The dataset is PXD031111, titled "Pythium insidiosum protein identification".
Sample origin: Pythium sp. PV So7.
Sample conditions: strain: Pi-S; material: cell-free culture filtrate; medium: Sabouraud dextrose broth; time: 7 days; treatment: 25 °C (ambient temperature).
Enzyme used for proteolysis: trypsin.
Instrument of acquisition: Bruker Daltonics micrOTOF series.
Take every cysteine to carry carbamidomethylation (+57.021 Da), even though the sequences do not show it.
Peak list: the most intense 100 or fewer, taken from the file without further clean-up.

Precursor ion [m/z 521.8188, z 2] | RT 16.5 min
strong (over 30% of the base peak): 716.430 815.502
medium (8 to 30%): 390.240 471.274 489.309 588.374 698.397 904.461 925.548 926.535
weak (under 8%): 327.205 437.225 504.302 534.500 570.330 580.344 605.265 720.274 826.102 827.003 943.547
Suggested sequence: VQVQVVSGVK
Assignment confidence: firm
Close rivals: -
Modifications: none; Formula: C46H83N13O14; Calculated monoisotopic mass: 1041.6182 Da; Error: +4.6 ppm; Cleavages seen: 6 of 9
What each peak is: 327.205 b3; 390.240 y4; 489.309 y5; 588.374 y6; 716.430 y7; 815.502 y8; 925.548 y9-H2O; 926.535 y9-NH3; 943.547 y9